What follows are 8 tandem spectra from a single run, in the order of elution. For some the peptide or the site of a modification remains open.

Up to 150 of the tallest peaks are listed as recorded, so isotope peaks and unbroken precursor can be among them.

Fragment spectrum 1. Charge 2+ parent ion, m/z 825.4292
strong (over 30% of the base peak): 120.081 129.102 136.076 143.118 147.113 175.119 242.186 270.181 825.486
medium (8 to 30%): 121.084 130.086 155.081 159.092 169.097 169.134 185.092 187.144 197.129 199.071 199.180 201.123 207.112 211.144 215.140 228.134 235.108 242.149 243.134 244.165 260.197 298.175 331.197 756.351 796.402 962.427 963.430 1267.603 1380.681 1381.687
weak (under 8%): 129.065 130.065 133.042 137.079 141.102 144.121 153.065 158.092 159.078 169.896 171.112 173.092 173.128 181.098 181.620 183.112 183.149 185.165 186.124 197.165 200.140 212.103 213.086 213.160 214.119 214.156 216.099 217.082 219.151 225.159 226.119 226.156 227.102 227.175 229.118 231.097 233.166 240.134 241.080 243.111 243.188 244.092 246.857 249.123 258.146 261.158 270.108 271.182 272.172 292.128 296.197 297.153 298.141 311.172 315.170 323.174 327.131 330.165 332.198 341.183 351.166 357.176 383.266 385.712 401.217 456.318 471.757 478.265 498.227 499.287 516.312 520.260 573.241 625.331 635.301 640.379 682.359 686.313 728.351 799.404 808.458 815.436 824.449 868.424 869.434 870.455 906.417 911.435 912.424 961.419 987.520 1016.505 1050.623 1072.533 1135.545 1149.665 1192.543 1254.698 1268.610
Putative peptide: (cam)-LVIDQIDNGFFSPK
Reliability: moderate, 70%
Other contenders: nothing close
Ion assignments:
  147.113 y1
  244.165 y2
  331.197 y3
  478.265 y4
  625.331 y5
  682.359 y6
  796.402 y7
  911.435 y8
  1267.603 y11
  1380.681 y12
  171.112 b1
  270.181 b2
  383.266 b3
  129.102 y1-18
  130.086 y1-17
  226.156 y2-18
  1135.545 y10-17
  143.118 a1
  242.186 a2
  357.176 internal IDQ
  120.081 Imm-F
  121.084 Imm-F 13C
  144.121 a1 13C
  243.188 a2 13C
  271.182 b2 13C
  332.198 y3 13C
  1268.610 y11 13C
  1381.687 y12 13C

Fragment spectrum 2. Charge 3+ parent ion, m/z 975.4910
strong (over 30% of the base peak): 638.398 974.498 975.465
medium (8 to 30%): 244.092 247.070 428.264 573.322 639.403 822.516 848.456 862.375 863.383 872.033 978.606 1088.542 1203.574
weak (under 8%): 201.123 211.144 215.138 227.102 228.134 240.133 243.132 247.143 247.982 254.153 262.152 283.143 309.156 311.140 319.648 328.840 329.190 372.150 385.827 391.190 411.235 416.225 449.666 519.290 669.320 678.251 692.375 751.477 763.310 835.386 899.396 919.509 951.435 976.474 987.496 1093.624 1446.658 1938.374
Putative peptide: M(ox)TE(-h2o)FGNLALIDQDAGQEDGVAIPLPGVR
Reliability: very low, 20%
Other contenders: M(ox)T(-h2o)EFGNLALIDQDAGQEDGVAIPLPGVR (very low, 20%)
Localization is not certain.
Ion assignments (first sequence):
  428.264 y4
  638.398 y6
  751.477 y7
  822.516 y8
  978.606 y10
  1093.624 y11
  678.251 b6
  862.375 b8
  1088.542 b10
  1203.574 b11
  1446.658 b13
  411.235 y4-17
  211.144 internal IP
  228.134 internal NL
  244.092 internal DQ
  372.150 internal QDAG
  639.403 y6 13C
  863.383 b8 13C

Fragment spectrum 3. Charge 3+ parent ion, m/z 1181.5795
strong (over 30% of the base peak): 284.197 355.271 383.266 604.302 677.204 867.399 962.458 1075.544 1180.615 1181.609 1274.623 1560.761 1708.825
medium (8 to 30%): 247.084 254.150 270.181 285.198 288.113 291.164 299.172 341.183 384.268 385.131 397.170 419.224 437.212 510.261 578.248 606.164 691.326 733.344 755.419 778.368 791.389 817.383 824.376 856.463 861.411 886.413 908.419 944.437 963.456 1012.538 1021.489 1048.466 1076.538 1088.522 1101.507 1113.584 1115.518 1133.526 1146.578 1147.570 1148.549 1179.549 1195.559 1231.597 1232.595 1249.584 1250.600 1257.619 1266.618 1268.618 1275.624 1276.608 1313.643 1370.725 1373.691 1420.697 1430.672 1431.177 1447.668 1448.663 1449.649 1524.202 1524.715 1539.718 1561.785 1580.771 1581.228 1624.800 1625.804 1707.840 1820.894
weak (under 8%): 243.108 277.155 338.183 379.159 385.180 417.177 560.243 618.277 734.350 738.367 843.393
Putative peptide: GLLVIWN(deam)QASQC(cam)VDHIFLGNQQLESLC(cam)WGR
Reliability: low, 50%
Other contenders: GLLVIWNQASQC(cam)VDHIFLGNQQLESLC(cam)WGR picked at isotope +1 (very low, 20%); GLLVIWNQ(deam)ASQC(cam)VDHIFLGNQQLESLC(cam)WGR (very low, 10%); GLLVIWNQASQ(deam)C(cam)VDHIFLGNQQLESLC(cam)WGR (very low, 10%)
Either deamidation, or the instrument picked a heavier isotope.
From protein: Lethal(2) giant larvae protein homolog 1 (LLGL1, Q15334)
Ion assignments (first sequence):
  578.248 y4
  691.326 y5
  778.368 y6
  1148.549 y9
  1276.608 y10
  1447.668 y12
  1560.761 y13
  1707.840 y14
  1820.894 y15
  1524.202 y25(2+)
  1580.771 y26(2+)
  284.197 b3
  383.266 b4
  560.243 y4-18
  1430.672 y12-17
  355.271 a4
  285.198 b3 13C
  384.268 b4 13C
  1448.663 y12 13C
  1524.715 y25(2+) 13C

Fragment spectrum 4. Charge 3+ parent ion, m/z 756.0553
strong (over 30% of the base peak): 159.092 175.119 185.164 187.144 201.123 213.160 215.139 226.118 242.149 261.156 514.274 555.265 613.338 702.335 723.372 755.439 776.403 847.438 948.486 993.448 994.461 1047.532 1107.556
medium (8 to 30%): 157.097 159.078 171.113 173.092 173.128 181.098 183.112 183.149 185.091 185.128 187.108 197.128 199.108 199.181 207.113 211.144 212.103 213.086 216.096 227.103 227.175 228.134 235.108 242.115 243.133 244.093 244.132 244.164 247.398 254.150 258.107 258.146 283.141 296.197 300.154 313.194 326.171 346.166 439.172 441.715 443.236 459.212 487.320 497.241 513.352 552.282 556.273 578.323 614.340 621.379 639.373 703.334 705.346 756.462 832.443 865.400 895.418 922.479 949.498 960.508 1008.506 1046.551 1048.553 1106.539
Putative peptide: NFH(cam)VFYQLLSGASEELLNK
Reliability: low, 45%
Other contenders: (cam)-NFHVFYQLLSGASEELLNK (very low, 30%)
Localization is not certain.
Ion assignments (first sequence):
  261.156 y2
  487.320 y4
  244.164 y4(2+)
  832.443 y7
  960.508 y9
  1047.532 y10
  555.265 b4
  702.335 b5
  865.400 b6
  993.448 b7
  497.241 b7(2+)
  1106.539 b8
  244.132 y2-17
  443.236 y8-18(2+)
  847.438 y15-18(2+)
  439.172 b3-17
  216.096 internal SGA
  258.146 internal LSG
  459.212 internal SEEL
  552.282 internal FYQL
  556.273 b4 13C
  703.334 b5 13C

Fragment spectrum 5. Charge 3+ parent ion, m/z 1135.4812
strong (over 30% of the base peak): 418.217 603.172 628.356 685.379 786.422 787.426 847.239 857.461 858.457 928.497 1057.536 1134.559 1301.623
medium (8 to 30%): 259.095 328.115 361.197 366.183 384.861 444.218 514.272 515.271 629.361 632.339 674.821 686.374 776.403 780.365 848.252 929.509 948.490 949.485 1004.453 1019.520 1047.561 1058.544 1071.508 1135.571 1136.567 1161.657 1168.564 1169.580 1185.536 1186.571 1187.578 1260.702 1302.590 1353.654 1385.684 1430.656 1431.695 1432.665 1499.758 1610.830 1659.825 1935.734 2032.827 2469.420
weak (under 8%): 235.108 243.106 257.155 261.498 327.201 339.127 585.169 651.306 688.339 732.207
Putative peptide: YWTLFSC(cam)QVWPDDC(cam)DEDEEAATGPLGWR picked at isotope +1
Reliability: very high, 98%
Other contenders: nothing close
Chemical formula: C151H207N37O50S2; Backbone bonds with an ion: 14 of 27; From protein: Torsin-3A (TOR3A, Q9H497)
Ion assignments:
  361.197 y2
  418.217 y3
  628.356 y5
  685.379 y6
  786.422 y7
  857.461 y8
  928.497 y9
  1057.536 y10
  1186.571 y11
  1301.623 y12
  651.306 y12(2+)
  1430.656 y13
  1935.734 y17
  2032.827 y18
  1185.536 b9
  514.272 y4-17
  1168.564 y11-18
  780.365 b6-18
  235.108 internal FS
  328.115 internal PDD
  603.172 internal PDDC(cam)D
  732.207 internal PDDC(cam)DE
  515.271 y4-17 13C
  629.361 y5 13C
  787.426 y7 13C
  858.457 y8 13C
  929.509 y9 13C
  1058.544 y10 13C
  1187.578 y11 13C

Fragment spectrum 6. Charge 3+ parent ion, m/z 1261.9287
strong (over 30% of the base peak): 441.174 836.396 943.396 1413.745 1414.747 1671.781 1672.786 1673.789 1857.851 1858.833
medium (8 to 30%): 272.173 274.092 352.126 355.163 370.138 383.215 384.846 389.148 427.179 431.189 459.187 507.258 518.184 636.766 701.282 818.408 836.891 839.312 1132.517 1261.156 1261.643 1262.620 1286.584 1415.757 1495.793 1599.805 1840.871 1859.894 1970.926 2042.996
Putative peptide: EGGSGAPEQAEC(cam)VELLLALGEPAEELC(cam)EEFLAHAR picked at isotope +2
Reliability: low, 60%
Other contenders: nothing close
Ion assignments:
  383.215 y3
  1132.517 y9
  1671.781 y14
  836.396 y14(2+)
  1857.851 y16
  1970.926 y17
  459.187 b6
  370.138 b5-18
  441.174 b6-18
  431.189 a6
  355.163 internal PEQ
  389.148 internal EC(cam)V
  836.891 y14(2+) 13C
  1672.786 y14 13C
  1673.789 y14 13C2

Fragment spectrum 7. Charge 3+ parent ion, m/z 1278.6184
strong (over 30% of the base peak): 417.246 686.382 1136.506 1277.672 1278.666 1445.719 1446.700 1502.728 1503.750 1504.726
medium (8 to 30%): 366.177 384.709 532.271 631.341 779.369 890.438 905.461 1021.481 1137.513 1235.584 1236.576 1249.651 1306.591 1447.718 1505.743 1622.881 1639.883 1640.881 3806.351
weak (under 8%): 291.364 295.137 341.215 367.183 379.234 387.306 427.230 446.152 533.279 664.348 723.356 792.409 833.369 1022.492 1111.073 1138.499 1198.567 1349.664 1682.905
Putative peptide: LNVDSNEQGSYVVAM(ox)ETFTNLGPIVDMC(cam)VVDLER picked at isotope +3
Reliability: moderate, 80%
Other contenders: LNVDSNEQGSYVVAM(ox)ETFTN(deam)LGPIVDMC(cam)VVDLER picked at isotope +2 (very low, 5%)
Either deamidation, or the instrument picked a heavier isotope.
From protein: DNA damage-binding protein 1 (DDB1, Q16531)
Ion assignments (first sequence):
  417.246 y3
  532.271 y4
  631.341 y5
  890.438 y7
  1021.481 y8
  1136.506 y9
  1235.584 y10
  1445.719 y12
  723.356 y12(2+)
  1502.728 y13
  1306.591 b12
  446.152 internal DSNE
  1022.492 y8 13C
  1137.513 y9 13C

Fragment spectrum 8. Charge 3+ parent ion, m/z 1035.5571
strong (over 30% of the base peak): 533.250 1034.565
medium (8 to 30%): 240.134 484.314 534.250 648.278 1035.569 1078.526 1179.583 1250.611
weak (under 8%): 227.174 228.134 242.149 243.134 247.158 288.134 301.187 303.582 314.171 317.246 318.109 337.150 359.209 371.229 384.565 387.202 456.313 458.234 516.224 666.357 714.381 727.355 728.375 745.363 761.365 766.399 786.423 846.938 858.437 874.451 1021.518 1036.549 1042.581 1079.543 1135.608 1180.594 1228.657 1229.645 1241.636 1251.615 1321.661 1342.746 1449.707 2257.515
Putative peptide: KELIPAAFATWLLEAQAATGFLLDPC(cam)TR picked at isotope +1
Reliability: very high, 99%
Other contenders: nothing close
Chemical formula: C143H223N35O40S; Backbone bonds with an ion: 14 of 27; From protein: Epiplakin (EPPK1, P58107)
Ion assignments:
  533.250 y4
  648.278 y5
  761.365 y6
  874.451 y7
  1021.518 y8
  1078.526 y9
  1179.583 y10
  1250.611 y11
  1321.661 y12
  1449.707 y13
  371.229 b3
  484.314 b4
  1042.581 b10
  1228.657 b11
  516.224 y4-17
  240.134 b2-18
  227.174 internal LI
  243.134 internal EL
  288.134 internal TW
  314.171 internal LEA
  387.202 internal PAAF
  534.250 y4 13C
  1180.594 y10 13C
  1251.615 y11 13C

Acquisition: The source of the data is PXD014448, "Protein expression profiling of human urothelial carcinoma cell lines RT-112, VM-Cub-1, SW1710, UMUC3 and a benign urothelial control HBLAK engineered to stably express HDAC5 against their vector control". The sample material stems from Homo sapiens. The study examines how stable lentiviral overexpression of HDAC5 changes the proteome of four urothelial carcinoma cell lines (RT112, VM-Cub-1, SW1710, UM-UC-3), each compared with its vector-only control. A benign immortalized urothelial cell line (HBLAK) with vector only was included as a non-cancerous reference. Sample conditions: strain: RT-112; material: cultured cells; genotype: empty vector control; health: urothelial carcinoma; medium: DMEM GlutaMAX with 10% fetal calf serum. Proteins were cut into peptides with trypsin. Instrument and fragmentation method: Q Exactive, HCD.